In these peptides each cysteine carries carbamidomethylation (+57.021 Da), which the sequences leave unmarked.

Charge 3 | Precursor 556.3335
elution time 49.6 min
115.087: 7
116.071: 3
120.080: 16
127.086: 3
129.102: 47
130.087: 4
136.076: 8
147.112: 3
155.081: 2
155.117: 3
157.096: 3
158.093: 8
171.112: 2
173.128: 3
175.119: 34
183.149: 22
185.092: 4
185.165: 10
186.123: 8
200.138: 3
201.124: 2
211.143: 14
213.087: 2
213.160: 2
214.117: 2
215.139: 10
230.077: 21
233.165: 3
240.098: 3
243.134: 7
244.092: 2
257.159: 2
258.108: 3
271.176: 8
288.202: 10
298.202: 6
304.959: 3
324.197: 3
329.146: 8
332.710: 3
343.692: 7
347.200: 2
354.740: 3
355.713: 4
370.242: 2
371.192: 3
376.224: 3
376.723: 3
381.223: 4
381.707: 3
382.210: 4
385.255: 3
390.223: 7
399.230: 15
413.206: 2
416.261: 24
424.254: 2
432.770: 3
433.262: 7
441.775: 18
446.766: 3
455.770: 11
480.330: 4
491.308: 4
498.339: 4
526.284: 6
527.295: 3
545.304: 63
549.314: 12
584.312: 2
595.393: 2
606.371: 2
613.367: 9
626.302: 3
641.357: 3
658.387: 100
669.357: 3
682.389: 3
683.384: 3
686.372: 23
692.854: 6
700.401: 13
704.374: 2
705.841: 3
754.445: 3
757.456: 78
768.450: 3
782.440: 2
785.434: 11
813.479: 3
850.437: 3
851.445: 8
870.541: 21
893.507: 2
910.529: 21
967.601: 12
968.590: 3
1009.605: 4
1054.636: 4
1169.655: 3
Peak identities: 175.119 [y1 +R], 288.202 [y2 +L], 416.261 [y3 +Q], 545.304 [y4 +E], 658.387 [y5 +L], 757.456 [y6 +V], 870.541 [y7 +L], 967.601 [y8 +P], 1054.636 [y9 +S], 1169.655 [y10 +D], 200.138 [b2 +KA], 257.159 [b3 +G], 385.255 [b4 +K], 498.339 [b5 +I], 613.367 [b6 +D], 700.401 [b7 +S], 399.230 [b8^2 +P], 910.529 [b9 +L], 455.770 [b9^2], 1009.605 [b10 +V], 158.093 [y1-NH3], 271.176 [y2-NH3], 527.295 [y4-H2O], 641.357 [y5-NH3], 120.080 [b3-H2O^2], 480.330 [b5-H2O], 682.389 [b7-H2O], 390.223 [b8-H2O^2], 893.507 [b9-NH3], 446.766 [b9-H2O^2], 157.096 [int SP-CO], 183.149 [int PL-CO], 185.092 [int SP], 185.165 [int LV-CO], 186.123 [int GK], 211.143 [int PL], 213.160 [int LV], 215.139 [int LE-CO], 240.098 [int EQ-H2O], 243.134 [int LE], 258.108 [int EQ], 370.242 [int AGKI], 371.192 [int LEQ]
Interpretation: KAGKIDSPLVLEQLR
Conf.: very high, 99%
Mass error: +0.5 ppm; Intensity explained: 65%; Bond coverage: 13 of 14; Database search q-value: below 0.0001; Precursor neutral mass: 1665.979 Da

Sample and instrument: Taxonomy: Dreissena polymorpha. The proteins were cleaved with trypsin. Measured on Q Exactive.